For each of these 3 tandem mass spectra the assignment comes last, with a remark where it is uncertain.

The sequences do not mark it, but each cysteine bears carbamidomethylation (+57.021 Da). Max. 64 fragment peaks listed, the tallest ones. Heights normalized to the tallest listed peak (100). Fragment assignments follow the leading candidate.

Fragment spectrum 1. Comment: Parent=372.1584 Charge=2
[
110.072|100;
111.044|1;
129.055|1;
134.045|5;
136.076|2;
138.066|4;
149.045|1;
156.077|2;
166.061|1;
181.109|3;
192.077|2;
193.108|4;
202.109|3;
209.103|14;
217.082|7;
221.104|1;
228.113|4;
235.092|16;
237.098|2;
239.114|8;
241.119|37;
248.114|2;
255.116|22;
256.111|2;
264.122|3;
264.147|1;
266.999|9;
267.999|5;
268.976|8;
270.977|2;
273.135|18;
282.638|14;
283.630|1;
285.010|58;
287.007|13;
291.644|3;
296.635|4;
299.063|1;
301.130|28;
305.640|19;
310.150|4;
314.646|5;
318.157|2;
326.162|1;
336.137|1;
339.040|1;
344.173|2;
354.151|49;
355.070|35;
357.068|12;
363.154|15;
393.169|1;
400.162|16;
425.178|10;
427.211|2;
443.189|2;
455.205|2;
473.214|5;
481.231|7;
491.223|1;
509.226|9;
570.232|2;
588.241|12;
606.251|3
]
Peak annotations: imm H = 110.072; b2 = 301.130; b4^2+ = 255.116; b5^2+ = 305.640; a2 = 273.135; y2 = 235.092; parent-H2O^2+ = 363.154; int. AH = 209.103; y5-H2O = 588.241; y4-H2O = 425.178; b4 = 509.226; int. HT = 239.114; a4 = 481.231; y2-H2O = 217.082; int. YAHT = 473.214; y1 = 134.045; int. AHT = 310.150; b5-H2O^2+ = 296.635; int. AH-CO = 181.109; y5 = 606.251; imm Y = 136.076; a3 = 344.173; y4 = 443.189; int. HT-H2O = 221.104
Suggested sequence: HYAHTD (prob. 70%)

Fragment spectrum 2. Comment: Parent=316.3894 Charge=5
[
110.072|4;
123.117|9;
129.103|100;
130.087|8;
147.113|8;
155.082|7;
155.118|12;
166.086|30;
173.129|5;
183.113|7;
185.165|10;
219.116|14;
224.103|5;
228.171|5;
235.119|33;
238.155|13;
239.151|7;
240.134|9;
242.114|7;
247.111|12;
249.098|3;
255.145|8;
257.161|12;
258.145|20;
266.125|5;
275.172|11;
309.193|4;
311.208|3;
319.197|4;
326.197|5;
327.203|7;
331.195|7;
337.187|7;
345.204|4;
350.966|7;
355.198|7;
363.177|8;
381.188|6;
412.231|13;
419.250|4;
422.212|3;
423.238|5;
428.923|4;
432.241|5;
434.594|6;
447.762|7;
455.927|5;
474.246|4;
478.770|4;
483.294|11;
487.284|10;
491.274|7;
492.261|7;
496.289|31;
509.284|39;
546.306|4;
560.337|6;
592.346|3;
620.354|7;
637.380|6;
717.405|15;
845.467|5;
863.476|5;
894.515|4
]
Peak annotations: y1-H2O = 129.103; y4 = 509.284; y9^2+ = 496.289; y2-NH3 = 258.145; y3 = 412.231; y2-H2O = 257.161; int. PGSIK = 483.294; y2 = 275.172; y9-H2O^2+ = 487.284; a2 = 185.165; int. PHQ = 363.177; y4^2+ = 255.145; y1 = 147.113; y1-NH3 = 130.087; y4-NH3 = 492.261; y4-H2O = 491.274; int. PGSI = 355.198; int. PGS = 242.114; y8^2+ = 447.762; y9^3+ = 331.195; y5-NH3 = 620.354; y5 = 637.380; y10^2+ = 560.337; int. PGS-H2O = 224.103; y12^3+ = 455.927; imm H = 110.072; y7^2+ = 419.250; y5^2+ = 319.197; y8 = 894.515
Suggested sequence: LVM[+15.9949]VKPGSIKPHQK (prob. 99%)
Cleavages seen: 10 of 13; Taxon: Homo sapiens; Order not shown by the fragments: L1-V2, M3-V4, S8-I9

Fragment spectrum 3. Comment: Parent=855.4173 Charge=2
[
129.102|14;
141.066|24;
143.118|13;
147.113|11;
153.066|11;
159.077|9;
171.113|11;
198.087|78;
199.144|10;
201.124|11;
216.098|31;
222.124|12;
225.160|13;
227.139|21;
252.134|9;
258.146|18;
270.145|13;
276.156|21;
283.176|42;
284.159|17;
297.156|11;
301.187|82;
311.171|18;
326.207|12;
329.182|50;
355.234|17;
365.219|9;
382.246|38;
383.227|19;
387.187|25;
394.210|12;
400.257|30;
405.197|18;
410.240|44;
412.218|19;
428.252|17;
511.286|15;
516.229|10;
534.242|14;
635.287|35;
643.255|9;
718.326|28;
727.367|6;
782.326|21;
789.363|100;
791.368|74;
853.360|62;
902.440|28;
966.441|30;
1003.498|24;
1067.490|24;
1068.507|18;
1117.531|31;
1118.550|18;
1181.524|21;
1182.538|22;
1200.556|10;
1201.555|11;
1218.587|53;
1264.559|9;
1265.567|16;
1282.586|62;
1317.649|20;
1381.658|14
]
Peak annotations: y7-CH4SO = 789.363; a4 = 301.187; b3-H2O = 198.087; y11 = 1282.586; y7 = 853.360; y11-CH4SO = 1218.587; b4 = 329.182; b5-H2O = 410.240; y5 = 635.287; y10-CH4SO = 1117.531; b3 = 216.098; a5 = 400.257; y8 = 966.441; y6-CH4SO = 718.326; y3-H2O = 387.187; b2-H2O = 141.066; y9 = 1067.490; y9-CH4SO = 1003.498; y10 isotope = 1182.538; y10 = 1181.524; y2 = 276.156; y6 = 782.326; y12-CH4SO = 1317.649; y2-H2O = 258.146; b4-H2O = 311.171; y3 = 405.197; b5 = 428.252; y11-NH3 = 1265.567; b6-H2O = 511.286; y12 = 1381.658; y1-H2O = 129.102; y4 = 534.242; int. GL-CO = 143.118; y1 = 147.113; int. VT = 201.124; int. GL = 171.113; y4-H2O = 516.229; y11-H2O = 1264.559; b2 = 159.077; b8-NH3 = 727.367
Suggested sequence: GTGLVTNTLAM[+15.9949]TEEEK (prob. 99%)
Cleavages seen: 14 of 15; Taxon: Homo sapiens; Order not shown by the fragments: G1-T2

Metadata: The sample comes from Homo sapiens. The spectra were recorded with HCD fragmentation.